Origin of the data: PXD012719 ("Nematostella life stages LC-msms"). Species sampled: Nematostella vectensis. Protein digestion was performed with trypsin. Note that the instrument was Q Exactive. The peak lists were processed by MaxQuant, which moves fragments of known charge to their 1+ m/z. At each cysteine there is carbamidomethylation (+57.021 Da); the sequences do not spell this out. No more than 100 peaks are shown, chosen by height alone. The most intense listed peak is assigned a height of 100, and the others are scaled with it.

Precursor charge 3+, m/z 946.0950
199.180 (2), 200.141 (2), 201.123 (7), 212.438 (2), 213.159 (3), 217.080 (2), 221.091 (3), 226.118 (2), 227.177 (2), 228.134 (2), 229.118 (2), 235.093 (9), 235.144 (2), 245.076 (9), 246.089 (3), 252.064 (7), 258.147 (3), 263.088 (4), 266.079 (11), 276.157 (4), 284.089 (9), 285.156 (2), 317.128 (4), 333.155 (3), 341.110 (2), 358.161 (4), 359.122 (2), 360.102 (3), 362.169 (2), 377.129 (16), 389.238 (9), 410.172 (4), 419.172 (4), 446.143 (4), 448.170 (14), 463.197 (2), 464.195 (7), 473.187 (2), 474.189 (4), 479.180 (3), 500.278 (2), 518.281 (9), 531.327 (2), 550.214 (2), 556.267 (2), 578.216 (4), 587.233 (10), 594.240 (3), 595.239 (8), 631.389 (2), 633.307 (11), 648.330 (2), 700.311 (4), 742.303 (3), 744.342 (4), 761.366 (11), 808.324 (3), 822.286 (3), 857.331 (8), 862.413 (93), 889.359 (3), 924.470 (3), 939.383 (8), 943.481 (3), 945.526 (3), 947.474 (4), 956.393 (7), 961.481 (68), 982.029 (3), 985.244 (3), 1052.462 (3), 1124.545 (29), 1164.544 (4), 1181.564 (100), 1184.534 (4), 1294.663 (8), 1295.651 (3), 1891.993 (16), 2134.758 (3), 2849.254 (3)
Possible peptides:
#1 MMNAFFDVLDEDNLGYVTQDELEK, probability 99%
Modified residues: none
Matched intensity: 76%
Backbone bonds with an ion: 17 of 23
Observed mass: 2835.263 Da
Order not shown by the fragments: L9-N13, E23-K24
Peak annotations: NL-CO internal 200.141, VT internal 201.123, VL internal 213.159, GY internal 221.091, NL internal 228.134, LD internal 229.118, a2 235.093, b2-H2O 245.076, MN internal 246.089, y2-H2O 258.147, b2 263.088, y2 276.157, NLG internal 285.156, MNA internal 317.128, NAF internal 333.155, LDE internal 358.161, b3-H2O 359.122, b3-NH3 360.102, FDV internal 362.169, b3 377.129, y3 389.238, FFD internal 410.172, b4 448.170, MNAF internal 464.195, LDED internal 473.187, y4 518.281, b5 595.239, y5 633.307, b6 742.303, y6-NH3 744.342, y6 761.366, b7 857.331, y7 862.413, y8-H2O 943.481, b8 956.393, y8 961.481, b9-NH3 1052.462, y9 1124.545, y10-NH3 1164.544, y10 1181.564, y11 1294.663